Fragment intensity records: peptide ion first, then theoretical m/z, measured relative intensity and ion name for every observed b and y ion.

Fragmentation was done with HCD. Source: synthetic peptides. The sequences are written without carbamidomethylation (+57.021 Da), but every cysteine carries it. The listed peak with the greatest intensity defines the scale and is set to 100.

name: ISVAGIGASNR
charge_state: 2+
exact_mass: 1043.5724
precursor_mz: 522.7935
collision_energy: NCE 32
mz_array: [931.496, 844.464, 745.395, 674.358, 617.337, 504.252, 447.231, 428.250, 422.735, 376.194, 373.201, 371.229, 309.172, 300.192, 289.162, 201.123, 175.119]
intensity_array: [26, 29, 90, 98, 20, 100, 12, 5, 2, 8, 2, 5, 1, 10, 2, 29, 5]
ion: ["y10", "y9", "y8", "y7", "y6", "y5", "y4", "b5", "y9++", "y3", "y8++", "b4", "y6++", "b3", "y2", "b2", "y1"]

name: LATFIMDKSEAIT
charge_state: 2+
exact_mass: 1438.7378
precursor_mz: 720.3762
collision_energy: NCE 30
mz_array: [1320.687, 1255.624, 1207.603, 1154.576, 1136.566, 1007.508, 920.491, 894.424, 792.396, 763.383, 677.369, 648.356, 604.305, 568.786, 546.329, 504.265, 433.245, 304.187, 286.176, 233.150, 185.128, 120.066]
intensity_array: [3, 7, 100, 11, 34, 36, 9, 48, 14, 15, 12, 8, 5, 11, 23, 3, 39, 2, 57, 32, 73, 41]
ion: ["b12", "y11", "b11", "y10", "b10", "y9", "b8", "y8", "b7", "y7", "b6", "y6", "b11++", "b10++", "b5", "b9++", "b4", "y3", "b3", "y2", "b2", "y1"]

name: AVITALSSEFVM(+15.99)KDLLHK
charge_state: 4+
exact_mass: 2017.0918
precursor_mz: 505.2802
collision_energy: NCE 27
mz_array: [999.566, 900.497, 867.958, 817.435, 781.916, 753.462, 725.374, 681.858, 656.398, 638.342, 625.367, 616.669, 578.975, 573.821, 569.366, 545.292, 521.613, 510.340, 500.286, 483.918, 456.282, 454.908, 450.752, 397.256, 385.245, 284.197, 284.172, 171.113, 147.113]
intensity_array: [2, 4, 45, 78, 41, 2, 100, 37, 1, 15, 3, 13, 7, 21, 4, 3, 3, 4, 7, 8, 12, 3, 3, 2, 5, 4, 7, 32, 4]
ion: ["y8", "y7", "y15++", "y14++", "y13++", "y6", "y12++", "y11++", "b7", "y10++", "y5", "y16+++", "y15+++", "y9++", "b6", "y14+++", "y13+++", "y4", "y8++", "y12+++", "b5", "y11+++", "y7++", "y3", "b4", "b3", "y2", "b2", "y1"]

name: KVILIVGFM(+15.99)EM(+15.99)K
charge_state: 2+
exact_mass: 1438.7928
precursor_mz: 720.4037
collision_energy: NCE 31
mz_array: [1311.705, 1212.637, 1146.659, 1099.553, 986.469, 873.384, 870.581, 774.316, 723.513, 717.295, 666.491, 570.226, 567.423, 454.339, 423.191, 341.255, 294.148, 228.171, 147.113]
intensity_array: [12, 50, 5, 48, 71, 100, 7, 79, 3, 14, 33, 14, 52, 53, 3, 55, 17, 29, 16]
ion: ["y11", "y10", "b10", "y9", "y8", "y7", "b8", "y6", "b7", "y5", "b6", "y4", "b5", "b4", "y3", "b3", "y2", "b2", "y1"]

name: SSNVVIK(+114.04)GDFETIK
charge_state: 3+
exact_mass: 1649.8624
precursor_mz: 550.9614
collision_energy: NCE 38
mz_array: [1263.694, 1164.626, 1051.542, 809.404, 752.383, 637.356, 632.351, 582.817, 526.275, 490.287, 487.251, 405.206, 388.183, 361.245, 289.114, 260.197, 175.071, 147.113]
intensity_array: [7, 14, 35, 100, 15, 36, 3, 16, 21, 15, 13, 1, 43, 30, 35, 21, 27, 41]
ion: ["y10", "y9", "y8", "y7", "y6", "y5", "y10++", "y9++", "y8++", "y4", "b5", "y7++", "b4", "y3", "b3", "y2", "b2", "y1"]

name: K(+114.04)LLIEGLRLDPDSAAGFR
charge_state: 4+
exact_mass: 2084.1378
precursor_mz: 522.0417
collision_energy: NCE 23
mz_array: [1265.758, 818.457, 782.938, 752.381, 739.422, 711.440, 687.860, 681.909, 633.382, 608.315, 582.397, 575.869, 569.653, 545.974, 522.295, 521.283, 519.327, 493.284, 469.313, 454.942, 450.246, 410.701, 379.209, 356.229, 322.187, 304.661, 261.145, 225.627, 175.119]
intensity_array: [2, 35, 49, 5, 51, 3, 4, 6, 57, 15, 6, 3, 2, 1, 47, 20, 3, 2, 8, 1, 100, 2, 70, 5, 6, 8, 7, 13, 2]
ion: ["b10", "b14++", "b13++", "y14++", "b12++", "b5", "y13++", "b11++", "b10++", "y6", "b4", "b9++", "b15+++", "b14+++", "b13+++", "y5", "b8++", "b12+++", "b3", "b11+++", "y4", "y8++", "y3", "b2", "y2", "y6++", "y5++", "y4++", "y1"]

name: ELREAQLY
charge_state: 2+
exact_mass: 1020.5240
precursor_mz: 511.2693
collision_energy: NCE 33
mz_array: [840.457, 779.405, 727.373, 599.315, 528.278, 420.732, 399.235, 364.190, 295.165, 243.134, 182.081]
intensity_array: [22, 5, 100, 17, 3, 1, 4, 3, 19, 1, 71]
ion: ["b7", "y6", "b6", "b5", "b4", "b7++", "b3", "b6++", "y2", "b2", "y1"]

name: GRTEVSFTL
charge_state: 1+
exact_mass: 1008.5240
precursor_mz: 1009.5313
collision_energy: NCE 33
mz_array: [952.510, 878.437, 777.389, 630.321, 543.289, 444.220, 315.178, 233.150, 214.130]
intensity_array: [9, 57, 30, 30, 30, 100, 17, 26, 39]
ion: ["y8", "b8", "b7", "b6", "b5", "b4", "b3", "y2", "b2"]

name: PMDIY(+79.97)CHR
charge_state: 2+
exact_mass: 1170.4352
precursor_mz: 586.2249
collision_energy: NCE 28
mz_array: [1074.390, 943.349, 828.322, 715.238, 537.698, 472.178, 457.212, 414.665, 358.123, 344.127, 229.101, 175.119]
intensity_array: [36, 100, 31, 35, 31, 14, 9, 4, 7, 32, 14, 14]
ion: ["y7", "y6", "y5", "y4", "y7++", "y6++", "b4", "y5++", "y4++", "b3", "b2", "y1"]

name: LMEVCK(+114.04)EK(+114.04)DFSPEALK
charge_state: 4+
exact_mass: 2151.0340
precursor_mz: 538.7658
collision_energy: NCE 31
mz_array: [954.462, 906.457, 889.941, 840.406, 798.363, 791.430, 760.391, 680.324, 644.361, 639.322, 593.630, 574.801, 557.329, 473.243, 460.277, 374.174, 331.234, 322.684, 279.168, 260.197, 245.132, 147.113]
intensity_array: [4, 18, 15, 20, 2, 17, 13, 7, 28, 5, 4, 11, 100, 7, 13, 22, 18, 6, 46, 10, 28, 17]
ion: ["y14++", "y8", "y13++", "y12++", "b11++", "y7", "y11++", "y15+++", "y6", "y10++", "y13+++", "y9++", "y5", "b4", "y4", "b3", "y3", "y6++", "y5++", "y2", "b2", "y1"]

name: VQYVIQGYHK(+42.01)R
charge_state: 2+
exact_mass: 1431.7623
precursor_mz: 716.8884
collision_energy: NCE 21
mz_array: [1258.658, 1205.643, 1088.552, 1042.579, 951.493, 943.511, 830.427, 731.409, 702.368, 667.354, 645.347, 603.325, 521.793, 490.266, 482.283, 391.198, 345.224, 228.134, 175.119]
intensity_array: [7, 83, 7, 37, 5, 78, 68, 14, 80, 28, 8, 100, 8, 38, 18, 59, 14, 66, 7]
ion: ["b10", "y9", "b9", "y8", "b8", "y7", "y6", "b6", "y5", "y10++", "y4", "y9++", "y8++", "b4", "y3", "b3", "y2", "b2", "y1"]

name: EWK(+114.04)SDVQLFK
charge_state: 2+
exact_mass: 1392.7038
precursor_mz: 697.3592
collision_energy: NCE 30
mz_array: [1247.605, 1100.537, 1078.589, 836.451, 749.419, 634.392, 632.838, 624.306, 558.267, 539.798, 535.324, 407.265, 316.129, 294.181, 147.113]
intensity_array: [2, 3, 34, 100, 22, 17, 11, 3, 20, 26, 14, 19, 4, 32, 19]
ion: ["b9", "b8", "y8", "y7", "y6", "y5", "y9++", "b9++", "b3", "y8++", "y4", "y3", "b2", "y2", "y1"]

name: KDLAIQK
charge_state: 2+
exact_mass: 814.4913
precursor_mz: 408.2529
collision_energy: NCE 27
mz_array: [687.404, 669.393, 572.377, 541.334, 459.293, 428.250, 388.255, 357.213, 275.171, 244.129, 147.113]
intensity_array: [100, 10, 38, 26, 18, 12, 14, 8, 22, 10, 34]
ion: ["y6", "b6", "y5", "b5", "y4", "b4", "y3", "b3", "y2", "b2", "y1"]

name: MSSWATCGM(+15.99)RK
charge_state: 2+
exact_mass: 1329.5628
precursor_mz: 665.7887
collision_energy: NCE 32
mz_array: [1199.530, 1112.498, 1025.466, 839.386, 768.349, 667.301, 600.268, 563.228, 556.752, 513.236, 507.271, 420.197, 384.678, 306.112, 303.214, 219.080, 147.113]
intensity_array: [8, 18, 32, 100, 80, 28, 41, 4, 64, 31, 16, 15, 5, 18, 5, 23, 7]
ion: ["y10", "y9", "y8", "y7", "y6", "y5", "y10++", "b5", "y9++", "y8++", "y4", "y7++", "y6++", "b3", "y2", "b2", "y1"]